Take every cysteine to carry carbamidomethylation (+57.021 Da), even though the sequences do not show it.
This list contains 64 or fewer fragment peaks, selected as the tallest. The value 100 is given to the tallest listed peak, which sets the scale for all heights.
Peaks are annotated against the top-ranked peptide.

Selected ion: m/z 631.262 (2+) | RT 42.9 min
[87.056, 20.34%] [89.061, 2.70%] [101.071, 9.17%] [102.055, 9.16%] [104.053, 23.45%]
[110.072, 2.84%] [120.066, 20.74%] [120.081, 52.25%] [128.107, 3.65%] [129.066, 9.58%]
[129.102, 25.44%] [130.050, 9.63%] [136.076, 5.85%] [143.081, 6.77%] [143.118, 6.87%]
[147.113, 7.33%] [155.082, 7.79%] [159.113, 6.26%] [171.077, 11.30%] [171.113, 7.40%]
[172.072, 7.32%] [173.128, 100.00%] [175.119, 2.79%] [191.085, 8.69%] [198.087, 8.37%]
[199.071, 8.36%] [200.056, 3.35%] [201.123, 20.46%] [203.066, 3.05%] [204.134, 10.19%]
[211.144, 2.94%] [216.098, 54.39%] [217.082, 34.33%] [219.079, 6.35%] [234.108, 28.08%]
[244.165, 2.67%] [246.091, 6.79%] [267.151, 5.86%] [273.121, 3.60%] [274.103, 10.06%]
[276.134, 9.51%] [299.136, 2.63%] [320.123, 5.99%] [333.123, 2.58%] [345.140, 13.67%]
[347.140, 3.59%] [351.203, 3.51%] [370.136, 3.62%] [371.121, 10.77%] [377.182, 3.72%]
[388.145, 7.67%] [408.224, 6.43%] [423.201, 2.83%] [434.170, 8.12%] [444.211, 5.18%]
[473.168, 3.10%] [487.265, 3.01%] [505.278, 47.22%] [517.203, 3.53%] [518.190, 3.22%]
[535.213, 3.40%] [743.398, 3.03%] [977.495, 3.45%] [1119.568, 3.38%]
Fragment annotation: {"120.066": "y1 +T", "234.108": "y2 +N", "216.098": "b2 +TN", "273.121": "b3 +G", "388.145": "b4 +D", "535.213": "b5 +F", "102.055": "y1-H2O", "217.082": "y2-NH3", "347.140": "y3-H2O", "434.170": "y4-H2O", "198.087": "b2-H2O", "199.071": "b2-NH3", "370.136": "b4-H2O", "371.121": "b4-NH3", "517.203": "b5-H2O", "518.190": "b5-NH3", "320.123": "internal GDF", "333.123": "internal SMN", "423.201": "internal FFQ", "87.056": "imm N", "101.071": "imm Q", "104.053": "imm M", "120.081": "imm F"}
Peptide: TNGDFFQSMNT
Probability correct: 99%
Other candidates: nothing close
Modified residues: none; Monoisotopic mass: 1260.5081 Da; Intensity explained: 44%; Cleavages seen: 6 of 10; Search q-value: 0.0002; Protein: Transcription termination factor Rho (rho, A0A0H3CG88); Species: Caulobacter vibrioides; Neutral mass: 1260.509 Da
Likely also present: SISDAAVKGEEVSIPGFGK (3+), giving y1 147.113, b2 201.123, y2 204.134, y3 351.203, y4 408.224, y5 505.278, y11 1119.568

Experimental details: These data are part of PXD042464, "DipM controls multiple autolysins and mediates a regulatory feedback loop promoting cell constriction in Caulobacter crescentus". Species: Caulobacter vibrioides. Sample details: strain: NA1000 derivative; material: cells; extract: anti-FLAG co-immunoprecipitation after formaldehyde crosslinking. Proteins were subjected to digestion with trypsin. Instrument and fragmentation method: Q Exactive Plus, HCD.